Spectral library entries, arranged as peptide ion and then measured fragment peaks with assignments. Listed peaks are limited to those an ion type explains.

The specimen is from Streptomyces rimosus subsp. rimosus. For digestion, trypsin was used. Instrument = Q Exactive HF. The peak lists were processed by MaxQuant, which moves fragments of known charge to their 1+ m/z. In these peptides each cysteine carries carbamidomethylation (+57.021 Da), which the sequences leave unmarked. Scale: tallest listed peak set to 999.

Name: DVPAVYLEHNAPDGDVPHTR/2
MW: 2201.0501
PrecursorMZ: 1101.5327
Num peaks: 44
169.097 161 internal PA
175.119 78 y1
187.108 42 a2
215.102 34 b2
252.108 24 internal HN
268.166 225 internal VPA
276.166 43 y2
312.156 65 b3
383.193 193 b4
413.226 21 y3
431.230 107 internal PAVY
454.266 29 a5
482.263 145 b5
493.253 24 y4-NH3
510.280 446 y4
544.312 48 internal PAVYL
609.348 692 y5
645.326 85 b6
673.356 85 internal PAVYLE
758.406 32 b7
781.397 402 y7
887.456 66 b8
896.432 35 y8
985.480 27 y18-H2O(2+)
993.477 354 y9
1024.509 82 b9
1064.513 269 y10
1138.555 135 b10
1161.528 31 y11-NH3
1178.557 391 y11
1209.592 206 b11
1297.595 22 y12-H2O
1298.589 32 y12-NH3
1315.615 594 y12
1421.670 78 b13
1444.661 383 y13
1478.686 37 b14
1557.742 318 y14
1593.716 181 b15
1692.785 85 b16
1720.806 513 y15
1970.934 140 y18-NH3
1987.961 999 y18
2087.030 128 y19
Match confidence: 99%

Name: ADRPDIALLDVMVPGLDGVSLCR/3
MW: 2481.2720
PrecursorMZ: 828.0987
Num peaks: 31
175.119 25 y1
185.129 10 internal IA
187.108 12 internal VS
229.118 23 internal DI
268.166 20 internal PGL
342.203 33 internal LLD
383.193 47 internal PGLD
413.238 14 internal DIAL
440.218 13 internal PGLDG
535.267 51 y4
555.252 24 b5
634.336 13 y5
668.336 31 b6
691.357 212 y6
739.375 104 b7
806.383 88 y7
852.459 202 b8
919.471 38 y8
965.544 78 b9
976.490 91 y9
1055.535 15 y10-H2O
1056.523 35 y10-NH3
1073.543 999 y10
1080.571 522 b10
1172.612 78 y11
1179.639 198 b11
1282.685 33 a12
1303.654 49 y12
1310.681 173 b12
1381.755 102 a13
1409.749 103 b13
Match confidence: 99%

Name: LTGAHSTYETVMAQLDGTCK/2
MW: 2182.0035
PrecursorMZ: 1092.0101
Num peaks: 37
254.150 113 b3-H2O
307.145 496 y2
408.194 152 y3
447.207 117 y4-H2O
452.263 463 a5
465.215 999 y4
480.259 577 b5
549.283 151 b6-H2O
567.292 314 b6
580.242 542 y5
650.333 163 b7-H2O
668.345 199 b7
693.324 465 y6
804.371 144 y7-NH3
813.381 187 b8-H2O
821.382 269 y7
831.410 240 b8
892.422 601 y8
920.913 297 y16(2+)
960.442 183 b9
1023.465 728 y9
1043.481 163 b10-H2O
1061.500 183 b10
1122.529 209 y10
1142.555 289 b11-H2O
1160.558 233 b11
1223.585 486 y11
1291.602 250 b12
1352.626 477 y12
1362.644 185 b13
1490.698 223 b14
1515.687 467 y13
1616.726 571 y14
1685.769 141 y15-H2O
1703.762 836 y15
1718.828 228 b16
1822.835 192 y16-H2O
Match confidence: 99%

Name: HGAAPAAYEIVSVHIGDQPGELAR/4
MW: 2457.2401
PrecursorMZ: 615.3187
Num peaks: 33
175.120 186 y1
185.129 121 internal LA
223.156 71 internal HI-CO
237.136 61 internal VH
246.157 305 y2
251.151 85 internal HI
265.119 75 internal YE-CO
266.124 100 b3
293.114 181 internal YE
324.167 153 internal SVH
337.163 263 b4
359.243 71 y3
505.254 396 b6
545.306 146 y5
548.297 138 a7
558.281 60 b7-H2O
576.291 999 b7
625.337 67 y6-NH3
642.359 599 y6
646.347 70 y12(2+)
753.393 155 y7-NH3
770.415 320 y7
868.397 517 b9
885.447 75 y8
942.473 936 y9
948.482 139 b19-H2O(2+)
981.487 69 b10
1055.552 489 y10
1192.612 696 y11
1378.715 283 y13
1590.863 220 y15
1701.898 61 y16-H2O
1719.907 116 y16
Match confidence: 99%